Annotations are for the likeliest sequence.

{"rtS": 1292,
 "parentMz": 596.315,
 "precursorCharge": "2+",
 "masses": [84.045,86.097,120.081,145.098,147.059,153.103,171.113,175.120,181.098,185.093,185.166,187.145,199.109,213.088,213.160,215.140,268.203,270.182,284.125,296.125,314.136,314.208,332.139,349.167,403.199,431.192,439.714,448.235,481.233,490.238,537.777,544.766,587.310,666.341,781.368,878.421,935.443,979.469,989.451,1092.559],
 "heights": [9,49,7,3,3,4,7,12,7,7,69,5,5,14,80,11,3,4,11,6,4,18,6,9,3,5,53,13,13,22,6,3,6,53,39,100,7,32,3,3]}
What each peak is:
y1+ +R 175.120
y2+ +C[+71.0371] 349.167
y3+ +V 448.235
y5+ +AF 666.341
y6+ +D 781.368
y7+ +P 878.421
y7++ 439.714
y8+ +T 979.469
y8++ 490.238
y9+ +L 1092.559
b2+ +VL 213.160
b3+ +T 314.208
y2-NH3+ 332.139
y8-H2O++ 481.233
y9-H2O++ 537.777
a2+ 185.166
precursor-H2O++ 587.310
int. TP-CO 171.113
int. TP-H2O 181.098
int. PD-CO 185.093
int. LT-CO 187.145
int. TP 199.109
int. PD 213.088
int. LT 215.140
int. PDA 284.125
int. TPD-H2O 296.125
int. TPD 314.136
int. PDAF 431.192
imm(L/I) 86.097
imm(F) 120.081
Best match: VLTPDAFVC[+71.0371]R, highly likely, 90%
Elemental formula: C53H86N14O15S
Calculated mass: 1190.6118 Da
Share of listed intensity explained: 94%
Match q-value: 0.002
From protein: Plasma kallikrein (KLKB1, P03952)
Location: 219-228
Protein's organism: Homo sapiens
Neutral mass: 1190.615 Da
Order taken from the database: A6-F7

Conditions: This one is from Homo sapiens. Experimental condition: material: pulmonary fibroblasts; fraction: gel band 7; extract: silver-stained gel band, in-gel tryptic digest. The peptides come from proteins digested with trypsin. The spectra come from Orbitrap Eclipse, and fragmentation was by HCD.